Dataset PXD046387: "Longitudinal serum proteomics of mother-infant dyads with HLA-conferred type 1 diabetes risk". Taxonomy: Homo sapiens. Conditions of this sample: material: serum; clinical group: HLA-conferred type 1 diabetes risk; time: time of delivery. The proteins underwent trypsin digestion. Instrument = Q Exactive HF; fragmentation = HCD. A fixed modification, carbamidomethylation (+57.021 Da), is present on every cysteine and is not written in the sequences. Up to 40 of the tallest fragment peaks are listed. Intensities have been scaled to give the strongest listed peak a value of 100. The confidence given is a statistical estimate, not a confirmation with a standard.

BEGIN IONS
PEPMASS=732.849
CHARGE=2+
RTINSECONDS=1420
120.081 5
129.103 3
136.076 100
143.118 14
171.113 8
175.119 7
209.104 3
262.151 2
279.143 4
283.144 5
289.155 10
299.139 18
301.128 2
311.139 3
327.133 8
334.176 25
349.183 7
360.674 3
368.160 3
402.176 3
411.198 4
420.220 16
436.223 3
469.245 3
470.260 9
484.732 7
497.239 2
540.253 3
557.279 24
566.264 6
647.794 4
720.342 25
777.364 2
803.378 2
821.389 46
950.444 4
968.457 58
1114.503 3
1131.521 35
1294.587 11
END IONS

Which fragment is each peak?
[(136.08, "immonium Y"), (968.46, "y8"), (821.39, "y7"), (1131.52, "y9"), (334.18, "b3"), (720.34, "y6"), (557.28, "y5"), (299.14, "int. YY-CO"), (420.22, "y4"), (143.12, "a2"), (1294.59, "y10"), (327.13, "int. YY"), (171.11, "b2"), (349.18, "y3"), (484.73, "y8 2+"), (175.12, "y1"), (566.26, "y9 2+"), (120.08, "immonium F"), (283.14, "int. YF-CO"), (950.44, "y8-H2O"), (647.79, "y10 2+"), (411.20, "y7 2+"), (311.14, "int. YF"), (209.10, "int. HA"), (540.25, "y5-NH3"), (469.25, "a4"), (360.67, "y6 2+"), (1114.50, "y9-NH3"), (402.18, "int. TYH"), (497.24, "b4"), (803.38, "y7-H2O"), (301.13, "int. YH"), (262.15, "y2")]

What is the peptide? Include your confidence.
GLYYFTYHASSR [99%]

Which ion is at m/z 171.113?
At m/z 171.113 the ion is b2, which denotes the first 2 residues (GL), charge 1+.

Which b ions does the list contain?
b2, b3 and b4.

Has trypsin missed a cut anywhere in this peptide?
None were missed.

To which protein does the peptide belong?
Complement C1q subcomponent subunit B (C1QB, P02746), residues 166 to 177.